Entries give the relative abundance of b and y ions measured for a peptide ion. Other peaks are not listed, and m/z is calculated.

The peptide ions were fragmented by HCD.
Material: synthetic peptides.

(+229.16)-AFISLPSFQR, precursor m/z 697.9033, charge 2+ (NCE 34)
175.119 (699) <y1>
301.207 (989) <b1>
303.178 (80) <y2>
448.276 (809) <b2>
450.246 (50) <y3>
537.278 (40) <y4>
561.360 (609) <b3>
634.331 (639) <y5>
648.392 (779) <b4>
747.415 (160) <y6>
761.476 (999) <b5>
834.447 (589) <y7>
858.529 (20) <b6>
945.561 (180) <b7>
947.531 (340) <y8>
1092.629 (80) <b8>
1094.599 (529) <y9>
1220.688 (120) <b9>

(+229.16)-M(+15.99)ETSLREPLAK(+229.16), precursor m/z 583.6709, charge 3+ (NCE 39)
329.228 (190) <y4(2+)>
376.276 (400) <y1>
377.206 (40) <b1>
447.313 (679) <y2>
471.800 (30) <y6(2+)>
482.260 (70) <b6(2+)>
528.342 (100) <y7(2+)>
546.781 (50) <b7(2+)>
560.397 (250) <y3>
571.858 (529) <y8(2+)>
607.296 (40) <b3>
622.382 (300) <y9(2+)>
657.450 (999) <y4>
686.904 (390) <y10(2+)>
694.328 (90) <b4>
786.492 (190) <y5>
807.412 (30) <b5>
1373.730 (40) <b10>

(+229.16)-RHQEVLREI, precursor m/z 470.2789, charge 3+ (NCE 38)
132.102 (207) <y1>
193.639 (170) <b1(2+)>
261.145 (75) <y2>
262.169 (528) <b2(2+)>
326.198 (132) <b3(2+)>
386.271 (245) <b1>
390.719 (886) <b4(2+)>
417.246 (622) <y3>
440.254 (999) <b5(2+)>
496.796 (679) <b6(2+)>
512.283 (170) <y8(2+)>
530.330 (528) <y4>
629.398 (641) <y5>
758.441 (528) <y6>
886.499 (339) <y7>
1023.558 (113) <y8>

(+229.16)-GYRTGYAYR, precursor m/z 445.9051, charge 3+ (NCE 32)
175.119 (769) <y1>
205.113 (20) <y3(2+)>
286.645 (60) <y4(2+)>
287.192 (160) <b1>
303.682 (320) <b3(2+)>
338.182 (220) <y2>
354.206 (40) <b4(2+)>
382.716 (60) <b5(2+)>
409.219 (769) <y3>
443.730 (30) <y7(2+)>
450.255 (799) <b2>
464.248 (400) <b6(2+)>
499.766 (969) <b7(2+)>
525.262 (80) <y8(2+)>
572.283 (579) <y4>
581.298 (699) <b8(2+)>
629.304 (999) <y5>
730.352 (669) <y6>
927.489 (50) <b6>
998.526 (130) <b7>

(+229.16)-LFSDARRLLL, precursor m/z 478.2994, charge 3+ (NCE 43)
132.102 (216) <y1>
245.186 (67) <y2>
335.740 (13) <y5(2+)>
343.254 (648) <b1>
371.258 (999) <y6(2+)>
428.772 (13) <y7(2+)>
460.264 (67) <b6(2+)>
490.323 (297) <b2>
514.371 (67) <y4>
545.822 (54) <y9(2+)>
577.355 (149) <b3>
692.382 (567) <b4>
763.419 (27) <b5>
919.520 (13) <b6>

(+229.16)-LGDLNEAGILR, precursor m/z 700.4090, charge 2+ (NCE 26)
288.203 (40) <y2>
343.254 (260) <b1>
400.276 (50) <b2>
458.309 (40) <y4>
500.775 (20) <y9(2+)>
515.303 (999) <b3>
529.346 (460) <y5>
628.387 (50) <b4>
658.388 (40) <y6>
742.430 (70) <b5>
772.431 (60) <y7>
871.472 (400) <b6>
885.515 (959) <y8>
942.509 (110) <b7>
999.531 (310) <b8>
1000.542 (150) <y9>
1057.564 (430) <y10>
1112.615 (230) <b9>
1225.699 (250) <b10>

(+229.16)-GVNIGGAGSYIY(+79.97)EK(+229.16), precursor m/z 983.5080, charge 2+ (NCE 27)
287.192 (170) <b1>
376.276 (879) <y1>
386.260 (579) <b2>
500.303 (549) <b3>
505.318 (240) <y2>
613.387 (999) <b4>
670.409 (420) <b5>
727.430 (210) <b6>
748.348 (410) <y3>
798.467 (430) <b7>
855.489 (170) <b8>
861.432 (210) <y4>
942.521 (330) <b9>
1024.495 (230) <y5>
1105.584 (150) <b10>
1111.527 (170) <y6>
1168.549 (390) <y7>
1218.668 (270) <b11>
1239.586 (110) <y8>
1296.607 (140) <y9>
1353.629 (629) <y10>
1461.698 (80) <b12>
1466.713 (140) <y11>
1580.756 (230) <y12>
1590.740 (220) <b13>

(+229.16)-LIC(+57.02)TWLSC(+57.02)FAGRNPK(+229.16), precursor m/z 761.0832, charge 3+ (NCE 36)
343.254 (999) <b1>
376.276 (619) <y1>
456.338 (559) <b2>
473.328 (599) <y2>
587.371 (360) <y3>
589.819 (90) <y8(2+)>
616.369 (270) <b3>
633.335 (170) <y9(2+)>
689.877 (90) <y10(2+)>
717.417 (420) <b4>
782.916 (210) <y11(2+)>
800.494 (120) <y5>
833.440 (260) <y12(2+)>
847.939 (230) <b12(2+)>
871.531 (130) <y6>
903.496 (290) <b5>
904.961 (210) <b13(2+)>
913.456 (799) <y13(2+)>
969.998 (699) <y14(2+)>
1016.580 (270) <b6>
1018.600 (160) <y7>
1103.612 (170) <b7>
1178.630 (150) <y8>
1265.662 (350) <y9>
1378.746 (80) <y10>